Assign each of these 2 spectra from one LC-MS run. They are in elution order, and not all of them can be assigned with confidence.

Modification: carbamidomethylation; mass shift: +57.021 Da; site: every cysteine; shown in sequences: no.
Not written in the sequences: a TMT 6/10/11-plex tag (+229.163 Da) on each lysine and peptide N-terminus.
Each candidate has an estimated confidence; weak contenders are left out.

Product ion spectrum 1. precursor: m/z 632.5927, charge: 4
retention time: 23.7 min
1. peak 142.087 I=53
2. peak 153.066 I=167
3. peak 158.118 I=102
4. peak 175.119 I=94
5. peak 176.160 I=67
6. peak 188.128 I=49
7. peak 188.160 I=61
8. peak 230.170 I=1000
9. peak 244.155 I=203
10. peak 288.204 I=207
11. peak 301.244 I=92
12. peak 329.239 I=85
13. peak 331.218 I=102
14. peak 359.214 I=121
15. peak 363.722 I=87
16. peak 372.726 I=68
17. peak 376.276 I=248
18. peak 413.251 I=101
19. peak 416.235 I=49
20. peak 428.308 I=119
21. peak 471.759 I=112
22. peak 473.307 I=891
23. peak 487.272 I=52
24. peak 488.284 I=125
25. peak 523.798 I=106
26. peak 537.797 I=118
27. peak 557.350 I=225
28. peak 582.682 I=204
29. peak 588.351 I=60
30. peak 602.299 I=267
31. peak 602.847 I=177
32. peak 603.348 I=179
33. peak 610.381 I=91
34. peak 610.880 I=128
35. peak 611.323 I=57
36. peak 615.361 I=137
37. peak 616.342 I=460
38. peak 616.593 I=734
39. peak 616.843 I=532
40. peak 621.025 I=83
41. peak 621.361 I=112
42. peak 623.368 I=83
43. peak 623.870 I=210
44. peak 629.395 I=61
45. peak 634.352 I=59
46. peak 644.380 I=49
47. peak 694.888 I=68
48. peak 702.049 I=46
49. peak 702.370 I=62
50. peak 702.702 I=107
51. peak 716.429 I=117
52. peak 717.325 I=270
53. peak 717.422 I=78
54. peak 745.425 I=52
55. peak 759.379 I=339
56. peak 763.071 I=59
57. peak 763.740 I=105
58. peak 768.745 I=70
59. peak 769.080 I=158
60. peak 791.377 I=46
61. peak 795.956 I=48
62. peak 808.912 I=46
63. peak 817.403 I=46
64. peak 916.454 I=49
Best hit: EGADDKM(ox)TSGDVLSNRK selected as M+1 0.99
Elemental formula: C96[13C]12H183N26[15N]3O37S
Taxon: Mus musculus
Observed mass: 2526.342 Da (M+1 peak)
Residues the ladder does not order: M7-T8, S9-D11, V12-R16
Explained peaks:
1. peak 142.087 I=53 ?
2. peak 153.066 I=167 ?
3. peak 158.118 I=102 ?
4. peak 175.119 I=94 ?
5. peak 176.160 I=67 ?
6. peak 188.128 I=49 ?
7. peak 188.160 I=61 ?
8. peak 230.170 I=1000 cleaved tag
9. peak 244.155 I=203 ?
10. peak 288.204 I=207 ?
11. peak 301.244 I=92 ?
12. peak 329.239 I=85 ?
13. peak 331.218 I=102 a1
14. peak 359.214 I=121 b1
15. peak 363.722 I=87 ?
16. peak 372.726 I=68 ?
17. peak 376.276 I=248 y1
18. peak 413.251 I=101 ?
19. peak 416.235 I=49 b2
20. peak 428.308 I=119 ?
21. peak 471.759 I=112 ?
22. peak 473.307 I=891 y6++
23. peak 487.272 I=52 b3
24. peak 488.284 I=125 ?
25. peak 523.798 I=106 ?
26. peak 537.797 I=118 b6++
27. peak 557.350 I=225 ?
28. peak 582.682 I=204 ?
29. peak 588.351 I=60 ?
30. peak 602.299 I=267 b4
31. peak 602.847 I=177 y9++
32. peak 603.348 I=179 y9++ 13C
33. peak 610.381 I=91 ?
34. peak 610.880 I=128 ?
35. peak 611.323 I=57 ?
36. peak 615.361 I=137 ?
37. peak 616.342 I=460 parent-CH4SO++++
38. peak 616.593 I=734 parent-CH4SO++++ 13C
39. peak 616.843 I=532 parent-CH4SO++++ 13C2
40. peak 621.025 I=83 ?
41. peak 621.361 I=112 ?
42. peak 623.368 I=83 ?
43. peak 623.870 I=210 ?
44. peak 629.395 I=61 y3-NH3
45. peak 634.352 I=59 ?
46. peak 644.380 I=49 ?
47. peak 694.888 I=68 ?
48. peak 702.049 I=46 ?
49. peak 702.370 I=62 ?
50. peak 702.702 I=107 ?
51. peak 716.429 I=117 y4-NH3
52. peak 717.325 I=270 b5
53. peak 717.422 I=78 ?
54. peak 745.425 I=52 ?
55. peak 759.379 I=339 ?
56. peak 763.071 I=59 ?
57. peak 763.740 I=105 ?
58. peak 768.745 I=70 ?
59. peak 769.080 I=158 ?
60. peak 791.377 I=46 b11++
61. peak 795.956 I=48 ?
62. peak 808.912 I=46 ?
63. peak 817.403 I=46 ?
64. peak 916.454 I=49 ?

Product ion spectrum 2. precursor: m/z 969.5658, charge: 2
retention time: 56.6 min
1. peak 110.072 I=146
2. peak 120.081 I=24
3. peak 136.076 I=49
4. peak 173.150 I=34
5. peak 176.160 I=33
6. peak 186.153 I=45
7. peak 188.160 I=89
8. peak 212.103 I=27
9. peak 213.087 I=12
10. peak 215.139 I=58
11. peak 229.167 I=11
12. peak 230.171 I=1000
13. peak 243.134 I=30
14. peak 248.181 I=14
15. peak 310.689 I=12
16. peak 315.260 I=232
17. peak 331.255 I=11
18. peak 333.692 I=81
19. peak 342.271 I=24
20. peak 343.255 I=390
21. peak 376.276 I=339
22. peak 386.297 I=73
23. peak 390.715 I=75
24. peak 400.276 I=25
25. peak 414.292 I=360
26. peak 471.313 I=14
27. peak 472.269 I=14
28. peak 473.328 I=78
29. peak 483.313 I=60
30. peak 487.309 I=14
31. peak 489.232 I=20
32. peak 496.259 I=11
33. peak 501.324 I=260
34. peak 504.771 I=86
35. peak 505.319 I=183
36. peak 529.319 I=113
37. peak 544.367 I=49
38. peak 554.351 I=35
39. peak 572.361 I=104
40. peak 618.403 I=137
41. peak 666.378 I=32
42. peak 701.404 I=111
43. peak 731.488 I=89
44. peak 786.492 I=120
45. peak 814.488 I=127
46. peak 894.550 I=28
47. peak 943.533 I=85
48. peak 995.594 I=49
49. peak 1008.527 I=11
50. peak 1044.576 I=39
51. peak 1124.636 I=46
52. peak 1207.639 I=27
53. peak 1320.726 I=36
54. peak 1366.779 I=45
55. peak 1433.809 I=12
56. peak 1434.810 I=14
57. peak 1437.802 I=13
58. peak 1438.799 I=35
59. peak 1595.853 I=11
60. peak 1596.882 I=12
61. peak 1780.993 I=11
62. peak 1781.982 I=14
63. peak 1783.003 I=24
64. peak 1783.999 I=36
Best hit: unassigned
Observed mass: 1937.117 Da

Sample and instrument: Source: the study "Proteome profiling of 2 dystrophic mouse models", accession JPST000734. The biological source of the sample is Mus musculus. Conditions of this sample: strain: C57BL/6 background; material: tibialis anterior muscle; health: mixed: healthy and Duchenne muscular dystrophy models; time: 80 weeks of age; multiplexed genotypes: wild type, mdx, mdx52 (3 mice each); fraction: IEF fraction 58. enzyme=trypsin. The measurements used Q Exactive as the mass spectrometer and HCD for fragmentation.